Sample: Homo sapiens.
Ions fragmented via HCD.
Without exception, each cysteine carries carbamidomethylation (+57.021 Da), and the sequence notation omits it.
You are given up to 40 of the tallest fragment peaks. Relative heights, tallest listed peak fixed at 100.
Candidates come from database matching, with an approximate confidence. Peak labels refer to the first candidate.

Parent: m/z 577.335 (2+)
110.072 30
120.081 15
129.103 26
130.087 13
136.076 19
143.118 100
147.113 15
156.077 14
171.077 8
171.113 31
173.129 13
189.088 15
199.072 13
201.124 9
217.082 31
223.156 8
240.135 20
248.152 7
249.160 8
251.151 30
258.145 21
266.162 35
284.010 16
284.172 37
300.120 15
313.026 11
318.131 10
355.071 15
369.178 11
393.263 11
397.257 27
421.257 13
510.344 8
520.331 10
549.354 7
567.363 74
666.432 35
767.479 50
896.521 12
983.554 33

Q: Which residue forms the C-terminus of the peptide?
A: Lysine, written K.

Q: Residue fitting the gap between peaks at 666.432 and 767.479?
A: Spacing 101.047 -> threonine (T), residue mass 101.048.

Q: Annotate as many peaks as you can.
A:
m/z 147.113: y1+ +K
m/z 284.172: y2+ +H
m/z 397.257: y3+ +L
m/z 510.344: y4+ +I
m/z 567.363: y5+ +G
m/z 666.432: y6+ +V
m/z 767.479: y7+ +T
m/z 896.521: y8+ +E
m/z 983.554: y9+ +S
m/z 171.113: b2+ +GL
m/z 258.145: b3+ +S
m/z 129.103: y1-H2O+
m/z 130.087: y1-NH3+
m/z 266.162: y2-H2O+
m/z 240.135: b3-H2O+
m/z 369.178: b4-H2O+
m/z 143.118: a2+
m/z 173.129: internal LS-CO
m/z 189.088: internal SE-CO
m/z 199.072: internal SE-H2O
m/z 201.124: internal LS
m/z 217.082: internal SE
m/z 223.156: internal LH-CO
m/z 251.151: internal LH
m/z 300.120: internal SET-H2O
m/z 318.131: internal SET
m/z 421.257: internal GILH
m/z 110.072: H immonium

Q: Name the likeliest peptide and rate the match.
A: GLSETVGILHK
Confidence in the match: high, 99%

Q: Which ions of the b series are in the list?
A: b2 and b3.

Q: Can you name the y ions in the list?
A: y1, y2, y3, y4, y5, y6, y7, y8 and y9.

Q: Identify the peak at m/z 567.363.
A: The peak at m/z 567.363 comes from y5+, that is, the last 5 residues (GILHK), charge 1+.